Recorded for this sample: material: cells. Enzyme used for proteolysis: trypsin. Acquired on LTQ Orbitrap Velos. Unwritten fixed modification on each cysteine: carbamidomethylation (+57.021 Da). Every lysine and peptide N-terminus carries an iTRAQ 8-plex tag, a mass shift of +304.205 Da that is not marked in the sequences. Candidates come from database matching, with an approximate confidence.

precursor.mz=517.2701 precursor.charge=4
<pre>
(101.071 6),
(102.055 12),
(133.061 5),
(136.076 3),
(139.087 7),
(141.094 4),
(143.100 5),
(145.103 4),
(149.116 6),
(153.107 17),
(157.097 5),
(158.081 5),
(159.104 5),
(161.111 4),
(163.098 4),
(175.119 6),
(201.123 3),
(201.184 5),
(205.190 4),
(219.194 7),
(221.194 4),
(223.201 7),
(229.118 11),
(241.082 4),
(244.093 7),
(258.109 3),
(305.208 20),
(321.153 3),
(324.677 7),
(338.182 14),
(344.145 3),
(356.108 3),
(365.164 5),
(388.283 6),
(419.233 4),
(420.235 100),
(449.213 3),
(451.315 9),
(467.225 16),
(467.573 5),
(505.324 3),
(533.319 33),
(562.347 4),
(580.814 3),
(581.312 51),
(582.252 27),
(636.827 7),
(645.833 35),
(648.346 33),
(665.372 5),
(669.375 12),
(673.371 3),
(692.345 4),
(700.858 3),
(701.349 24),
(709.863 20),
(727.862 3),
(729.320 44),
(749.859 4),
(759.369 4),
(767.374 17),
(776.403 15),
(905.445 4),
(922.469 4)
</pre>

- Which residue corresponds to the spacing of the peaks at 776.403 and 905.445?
  Spacing 129.042 -> glutamate (E), residue mass 129.043.

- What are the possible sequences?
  {"DIDQEKFDQ[Deamidated]YR": "near certain, 99%"}

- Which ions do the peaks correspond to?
  101.071 imm. Q; 102.055 imm. E; 136.076 imm. Y; 175.119 y1; 201.123 ID-28 internal; 229.118 ID internal; 244.093 DQ internal; 258.109 QE internal; 321.153 y2-17; 338.182 y2; 365.164 y5^2+; 420.235 b1; 449.213 y3-18; 467.225 y3; 505.324 a2; 533.319 b2; 562.347 EK internal; 581.312 y6^2+; 582.252 y4; 636.827 y7-18^2+; 645.833 y7^2+; 648.346 b3; 669.375 b6^2+; 700.858 y8-18^2+; 701.349 y8-17^2+; 709.863 y8^2+; 729.320 y5; 759.369 b4-17; 767.374 y9^2+; 776.403 b4; 905.445 b5

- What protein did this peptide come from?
  Protein fucoxanthin chlorophyll a/c protein (PTTT1_LOCUS22645, A0A8J9S671), residues 54 to 64.

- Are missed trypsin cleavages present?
  Uncut after K6; total 1.

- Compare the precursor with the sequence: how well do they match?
  Computed m/z 517.2717, giving -3.1 ppm error.

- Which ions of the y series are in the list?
  y1, y2, y3, y4, y5, y6, y7, y8 and y9.